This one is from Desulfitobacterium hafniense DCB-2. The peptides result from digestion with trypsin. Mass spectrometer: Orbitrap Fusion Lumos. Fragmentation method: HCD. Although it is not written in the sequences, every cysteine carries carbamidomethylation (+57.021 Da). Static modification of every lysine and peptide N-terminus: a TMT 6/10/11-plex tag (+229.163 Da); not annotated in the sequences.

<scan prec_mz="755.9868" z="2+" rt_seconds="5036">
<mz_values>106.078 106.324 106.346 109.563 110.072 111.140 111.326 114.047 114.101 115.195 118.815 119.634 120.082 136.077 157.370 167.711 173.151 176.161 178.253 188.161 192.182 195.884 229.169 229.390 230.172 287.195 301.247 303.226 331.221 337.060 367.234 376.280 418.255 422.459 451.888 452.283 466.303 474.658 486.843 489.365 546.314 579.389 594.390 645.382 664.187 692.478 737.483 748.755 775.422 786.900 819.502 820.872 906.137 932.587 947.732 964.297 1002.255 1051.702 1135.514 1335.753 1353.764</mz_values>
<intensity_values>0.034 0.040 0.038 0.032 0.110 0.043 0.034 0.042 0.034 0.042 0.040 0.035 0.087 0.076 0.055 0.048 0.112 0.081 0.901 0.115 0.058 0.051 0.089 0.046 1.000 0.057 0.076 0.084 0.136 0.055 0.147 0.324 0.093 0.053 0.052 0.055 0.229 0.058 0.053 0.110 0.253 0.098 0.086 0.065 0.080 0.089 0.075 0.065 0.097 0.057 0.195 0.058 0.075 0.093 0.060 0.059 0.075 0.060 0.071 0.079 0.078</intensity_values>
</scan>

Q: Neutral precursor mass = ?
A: 1509.959 Da, obtained as 2 × (m/z − 1.00728).

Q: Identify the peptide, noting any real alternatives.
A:
1. HVILPQAFK | 98%

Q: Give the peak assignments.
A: {"110.072": "imm(H)", "120.082": "imm(F)", "230.172": "intact tag", "367.234": "b1", "376.280": "y1", "466.303": "b2", "579.389": "b3", "594.390": "y3", "692.478": "b4", "819.502": "y5", "932.587": "y6"}

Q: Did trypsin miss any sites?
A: No, none.

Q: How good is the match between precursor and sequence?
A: Taking 755.9791 as the calculated m/z, the error equals +10.1 ppm.

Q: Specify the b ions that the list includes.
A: b1, b2, b3 and b4.

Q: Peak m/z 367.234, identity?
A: m/z 367.234 = b1; the first residue (H), charge 1+.